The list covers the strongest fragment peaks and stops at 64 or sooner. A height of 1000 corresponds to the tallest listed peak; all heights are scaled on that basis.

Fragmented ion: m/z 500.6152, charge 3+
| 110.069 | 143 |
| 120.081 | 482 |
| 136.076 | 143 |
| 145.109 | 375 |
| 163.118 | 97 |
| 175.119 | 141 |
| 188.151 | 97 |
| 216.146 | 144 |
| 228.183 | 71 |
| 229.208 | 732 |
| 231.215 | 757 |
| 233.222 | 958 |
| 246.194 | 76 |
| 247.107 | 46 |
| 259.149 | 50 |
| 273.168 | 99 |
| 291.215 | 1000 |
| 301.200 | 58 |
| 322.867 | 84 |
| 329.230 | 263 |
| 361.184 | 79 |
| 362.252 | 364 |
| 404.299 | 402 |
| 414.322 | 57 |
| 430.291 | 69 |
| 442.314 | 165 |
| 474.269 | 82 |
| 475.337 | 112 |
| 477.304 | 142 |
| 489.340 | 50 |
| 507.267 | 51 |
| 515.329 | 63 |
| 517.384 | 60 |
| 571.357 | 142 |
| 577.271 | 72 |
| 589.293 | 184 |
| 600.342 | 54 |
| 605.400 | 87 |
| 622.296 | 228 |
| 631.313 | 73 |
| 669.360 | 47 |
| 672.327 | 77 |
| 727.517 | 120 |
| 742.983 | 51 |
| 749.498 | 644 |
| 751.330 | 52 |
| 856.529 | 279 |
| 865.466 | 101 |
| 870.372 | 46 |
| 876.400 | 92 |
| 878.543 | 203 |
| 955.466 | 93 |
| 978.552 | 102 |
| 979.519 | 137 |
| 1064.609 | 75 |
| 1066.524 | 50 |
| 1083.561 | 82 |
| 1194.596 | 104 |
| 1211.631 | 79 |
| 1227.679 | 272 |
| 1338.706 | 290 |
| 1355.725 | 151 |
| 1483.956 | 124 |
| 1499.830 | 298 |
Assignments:
ion	m/z
y1+ +K(itraq4)	291.215
y2+ +L	404.299
y3+ +L	517.384
y5+ +PL	727.517
y6+ +E(na)	878.543
y8+ +AD	1064.609
y9+ +Y	1227.679
b1+ +(itraq4)-Q	273.168
b3+ +YA	507.267
b4+ +D	622.296
b6+ +E(na)P	870.372
prec+	1499.830
immonium Y	136.076
tag ion	145.109
Possible peptides:
1. (itraq4)-QYADEPLLLK(itraq4) with a sodium ion in place of a proton (+21.982 Da); the site is not settled 0.90
Neutral mass: 1498.824 Da

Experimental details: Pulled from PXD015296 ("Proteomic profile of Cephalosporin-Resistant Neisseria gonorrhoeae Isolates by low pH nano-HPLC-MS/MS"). The sample comes from Neisseria gonorrhoeae. The study compares the whole-cell proteomes of three extended-spectrum cephalosporin-resistant Neisseria gonorrhoeae clinical isolates with the susceptible reference strain ATCC 49226 to explore resistance mechanisms. All four strains were labelled with iTRAQ 4plex, mixed, and fractionated by high-pH reversed-phase chromatography before low-pH nano-LC-MS/MS. Recorded for this sample: material: cells; medium: GC agar; time: 20 h growth; extract: whole-cell lysate, tryptic peptides; itraq channels: reference strain ATCC 49226 (114) and three cephalosporin-resistant clinical isolates (115, 116, 117). For digestion, trypsin was used. The mass spectrometer was Q Exactive.